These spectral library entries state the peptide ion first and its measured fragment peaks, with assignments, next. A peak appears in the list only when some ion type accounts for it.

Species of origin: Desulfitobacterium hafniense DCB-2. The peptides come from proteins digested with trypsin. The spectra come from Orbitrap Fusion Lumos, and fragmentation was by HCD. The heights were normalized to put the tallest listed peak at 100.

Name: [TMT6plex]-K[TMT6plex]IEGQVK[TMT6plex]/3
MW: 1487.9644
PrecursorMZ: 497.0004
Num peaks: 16
230.173 100 cleaved tag
294.222 37 b(1)++
350.765 14 b(2)++
376.281 57 y(1)
415.287 46 b(3)++
443.798 14 b(4)++
475.351 31 y(2)
491.331 16 precursor-NH3+++
507.829 51 b(5)++
557.364 17 b(6)++
587.437 13 b(1)
603.412 9 y(3)
660.434 44 y(4)
789.479 24 y(5)
902.564 21 y(6)
1014.650 13 b(5)
Reliability: high, 99%

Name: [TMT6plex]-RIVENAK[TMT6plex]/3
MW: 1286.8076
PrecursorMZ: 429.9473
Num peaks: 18
102.056 14 immonium E
193.641 34 b(1)++
230.173 72 cleaved tag
364.241 23 b(4)++
376.281 74 y(1)
386.276 17 b(1)
421.264 21 b(5)++
447.319 58 y(2)
482.335 100 b(2)-NH3
544.337 21 y(3)-NH3
561.363 46 y(3)
581.405 54 b(3)-NH3
673.381 18 y(4)-NH3
690.407 23 y(4)
710.449 31 b(4)-NH3
727.476 16 b(4)
824.493 14 b(5)-NH3
841.520 18 b(5)
Reliability: high, 99%

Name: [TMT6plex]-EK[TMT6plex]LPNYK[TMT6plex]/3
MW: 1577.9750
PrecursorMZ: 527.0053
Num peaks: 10
230.172 100 cleaved tag
358.743 19 b(2)++
359.217 10 b(1)
376.280 34 y(1)
415.285 22 b(3)++
521.331 13 precursor-NH3+++
539.345 20 y(2)
653.389 12 y(3)
750.442 64 y(4)
863.527 9 y(5)
Reliability: high, 99%

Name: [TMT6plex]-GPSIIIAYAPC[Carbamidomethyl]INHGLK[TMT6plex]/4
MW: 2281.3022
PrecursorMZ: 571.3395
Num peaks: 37
136.077 24 immonium Y
185.130 4 int. IA
207.115 14 int. AY-CO
230.098 8 int. PC[Carbamidomethyl]-CO
230.173 8 cleaved tag
235.110 10 int. AY
258.094 24 int. PC[Carbamidomethyl]
329.131 4 int. APC[Carbamidomethyl]
342.228 6 y(4)++
371.179 7 int. PC[Carbamidomethyl]I
376.281 16 y(1)
443.287 6 a(3)
453.272 6 b(3)-H2O
471.283 29 b(3)
485.223 7 int. PC[Carbamidomethyl]IN
489.366 9 y(2)
535.809 10 y(7)++
546.388 46 y(3)
556.373 37 a(4)
566.357 6 b(4)-H2O
575.823 9 y(8)-NH3++
584.336 53 y(8)++
584.368 100 b(4)
619.855 14 y(9)++
622.283 4 int. PC[Carbamidomethyl]INH
669.458 8 a(5)
683.448 24 y(4)
697.453 84 b(5)
701.387 7 y(10)++
736.906 6 y(11)++
780.466 4 y(5)-NH3
797.492 22 y(5)
810.538 11 b(6)
881.576 11 b(7)
910.578 7 y(6)
1070.609 4 y(7)
1167.663 11 y(8)
Reliability: high, 99%

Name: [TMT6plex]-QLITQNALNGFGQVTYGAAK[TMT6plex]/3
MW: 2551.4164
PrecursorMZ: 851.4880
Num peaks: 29
120.082 25 immonium F
136.077 10 immonium Y
172.073 9 int. NG
186.089 18 int. NA
230.172 39 cleaved tag
285.159 13 int. LNG
358.232 33 b(1)
376.280 49 y(1)
443.322 9 a(2)
447.318 52 y(2)
471.318 48 b(2)
518.356 30 y(3)
575.378 100 y(4)
584.403 97 b(3)
667.440 14 b(4)-H2O
685.452 46 b(4)
738.442 60 y(5)
795.501 10 b(5)-H2O
813.511 40 b(5)
839.490 94 y(6)
899.561 10 a(6)
927.555 54 b(6)
938.559 32 y(7)
998.592 63 b(7)
1111.679 31 b(8)
1123.641 17 y(9)
1225.721 13 b(9)
1282.738 13 b(10)
1327.735 11 y(11)
Reliability: high, 99%

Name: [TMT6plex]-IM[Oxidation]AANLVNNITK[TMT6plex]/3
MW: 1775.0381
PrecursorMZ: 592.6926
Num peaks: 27
229.096 10 int. NN
230.173 18 cleaved tag
315.263 7 a(1)
343.258 8 b(1)
376.280 27 y(1)
426.297 3 b(2)-CH4SO
477.329 100 y(2)
490.296 12 b(2)
497.335 5 b(3)-CH4SO
533.338 4 a(3)
561.334 28 b(3)
568.373 7 b(4)-CH4SO
590.415 17 y(3)
632.371 20 b(4)
682.417 29 b(5)-CH4SO
687.432 3 y(4)-NH3
704.459 12 y(4)
718.420 5 a(5)
746.415 90 b(5)
795.502 16 b(6)-CH4SO
801.476 13 y(5)-NH3
818.503 23 y(5)
831.505 8 a(6)
859.500 39 b(6)
894.571 5 b(7)-CH4SO
900.545 3 y(6)-NH3
958.570 8 b(7)
Reliability: high, 99%